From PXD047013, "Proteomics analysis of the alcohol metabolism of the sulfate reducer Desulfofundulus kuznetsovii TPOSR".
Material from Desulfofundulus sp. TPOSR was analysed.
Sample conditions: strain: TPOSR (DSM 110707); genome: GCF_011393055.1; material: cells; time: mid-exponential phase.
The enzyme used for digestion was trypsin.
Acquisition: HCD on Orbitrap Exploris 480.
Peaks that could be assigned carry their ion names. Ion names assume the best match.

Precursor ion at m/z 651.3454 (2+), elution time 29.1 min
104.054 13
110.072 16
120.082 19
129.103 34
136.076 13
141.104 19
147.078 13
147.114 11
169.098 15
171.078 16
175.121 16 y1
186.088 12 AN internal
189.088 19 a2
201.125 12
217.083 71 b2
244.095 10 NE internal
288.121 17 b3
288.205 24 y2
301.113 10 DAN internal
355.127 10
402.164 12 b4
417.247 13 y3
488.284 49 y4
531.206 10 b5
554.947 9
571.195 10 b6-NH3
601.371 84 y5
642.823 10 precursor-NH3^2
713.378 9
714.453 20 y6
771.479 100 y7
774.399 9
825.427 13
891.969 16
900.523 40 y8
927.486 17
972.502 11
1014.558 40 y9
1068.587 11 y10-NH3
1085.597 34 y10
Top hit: TDANEGIIAELR (high)
Mods: none
Molecular formula: C54H92N16O21
Calculated monoisotopic mass: 1300.6623 Da
Precursor mass error: +10.7 ppm
Backbone bonds with an ion: 10 of 11
Protein: Isoleucine--tRNA ligase (ileS, A0A1M6CHS0)
Position in protein: 367-378
Termini: one end was not made by the enzyme